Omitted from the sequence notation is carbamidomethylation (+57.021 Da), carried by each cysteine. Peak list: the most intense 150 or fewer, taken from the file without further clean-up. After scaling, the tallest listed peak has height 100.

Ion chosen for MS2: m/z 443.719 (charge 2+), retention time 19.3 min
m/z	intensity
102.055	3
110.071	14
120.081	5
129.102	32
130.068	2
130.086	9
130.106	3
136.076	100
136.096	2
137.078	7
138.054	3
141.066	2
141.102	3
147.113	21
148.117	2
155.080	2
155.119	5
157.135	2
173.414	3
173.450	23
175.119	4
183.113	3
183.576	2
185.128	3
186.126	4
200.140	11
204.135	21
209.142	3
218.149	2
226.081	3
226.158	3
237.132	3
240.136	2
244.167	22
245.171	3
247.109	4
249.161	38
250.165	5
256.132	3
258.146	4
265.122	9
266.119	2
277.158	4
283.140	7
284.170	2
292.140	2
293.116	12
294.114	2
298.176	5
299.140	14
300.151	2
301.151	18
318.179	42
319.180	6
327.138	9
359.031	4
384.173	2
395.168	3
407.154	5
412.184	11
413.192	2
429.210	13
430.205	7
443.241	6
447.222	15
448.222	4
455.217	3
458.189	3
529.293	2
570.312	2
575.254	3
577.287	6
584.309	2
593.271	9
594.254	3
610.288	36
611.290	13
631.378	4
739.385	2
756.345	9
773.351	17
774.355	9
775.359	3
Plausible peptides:
- IYYENGK | 98%
Chemical formula: C41H59N9O13
Intensity explained: 65%
Bonds covered: 6 of 6
Order not fixed by the main ion series: none
Fragment matches: 102.055 immonium E; 129.102 y(1)-H2O; 130.086 y(1)-NH3; 130.106 y(1)-H2O iso1; 136.076 immonium Y; 137.078 immonium Y iso1; 147.113 y(1); 148.117 y(1) iso1; 186.126 y(2)-H2O; 204.135 y(2); 249.161 a(2); 250.165 a(2) iso1; 265.122 int YE-CO; 277.158 b(2); 293.116 int YE; 299.140 int YY-CO; 301.151 y(3)-NH3; 318.179 y(3); 319.180 y(3) iso1; 327.138 int YY; 429.210 y(4)-H2O; 447.222 y(4); 448.222 y(4) iso1; 610.288 y(5); 611.290 y(5) iso1; 773.351 y(6); 774.355 y(6) iso1; 775.359 y(6) iso2

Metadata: The sample derives from Fusobacterium nucleatum subsp. nucleatum ATCC 23726. enzyme=trypsin. For these measurements the instrument was Orbitrap Fusion and fragmentation was done by HCD.